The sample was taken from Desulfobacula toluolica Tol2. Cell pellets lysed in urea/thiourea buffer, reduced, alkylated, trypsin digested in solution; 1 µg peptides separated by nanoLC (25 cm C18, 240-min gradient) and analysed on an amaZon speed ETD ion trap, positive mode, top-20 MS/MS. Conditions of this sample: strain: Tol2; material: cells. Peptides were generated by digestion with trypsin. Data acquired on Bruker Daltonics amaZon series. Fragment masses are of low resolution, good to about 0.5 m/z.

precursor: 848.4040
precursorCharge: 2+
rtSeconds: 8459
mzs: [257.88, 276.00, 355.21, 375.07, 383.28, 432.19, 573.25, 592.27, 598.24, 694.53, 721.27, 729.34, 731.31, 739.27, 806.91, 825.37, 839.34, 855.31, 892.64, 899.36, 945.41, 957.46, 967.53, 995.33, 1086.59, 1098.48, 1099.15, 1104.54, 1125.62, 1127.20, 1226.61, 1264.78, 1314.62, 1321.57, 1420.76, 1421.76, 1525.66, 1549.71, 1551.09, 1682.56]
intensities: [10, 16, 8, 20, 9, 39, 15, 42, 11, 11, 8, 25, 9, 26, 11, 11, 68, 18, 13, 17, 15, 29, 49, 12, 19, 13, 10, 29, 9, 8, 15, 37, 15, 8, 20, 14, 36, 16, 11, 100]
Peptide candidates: {"VAVLSQMLDFC(cam)GVEK": "secure"}
PTMs: carbamidomethylation on C11 | Formula: C74H122N18O23S2 | Calculated monoisotopic mass: 1694.8372 Da | Precursor error: -25.8 ppm | Bond coverage: 11 of 14 | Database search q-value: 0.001 | Protein match: MvhD3: methyl-viologen-reducing hydrogenase, delta subunit (mvhD3, K0NHI7) | Position in protein: 87-101 | Species: Desulfobacula toluolica
Annotation: 839.34 -> precursor-H2O++, 967.53 -> y8+, 592.27 -> y5+, 432.19 -> y4+, 1525.66 -> y13+, 957.46 -> b9+, 1104.54 -> b10+, 739.27 -> y6+, 729.34 -> b7+, 375.07 -> y3+, 1420.76 -> b13+, 1086.59 -> b10-H2O+, 276.00 -> y2+, 1549.71 -> b14+, 1226.61 -> y10+, 1421.76 -> b13+ isotope, 1098.48 -> y9+, 825.37 -> b8-NH3+, 598.24 -> b6+, 383.28 -> b4+, 355.21 -> a4+, 721.27 -> y6-H2O+, 1321.57 -> b12+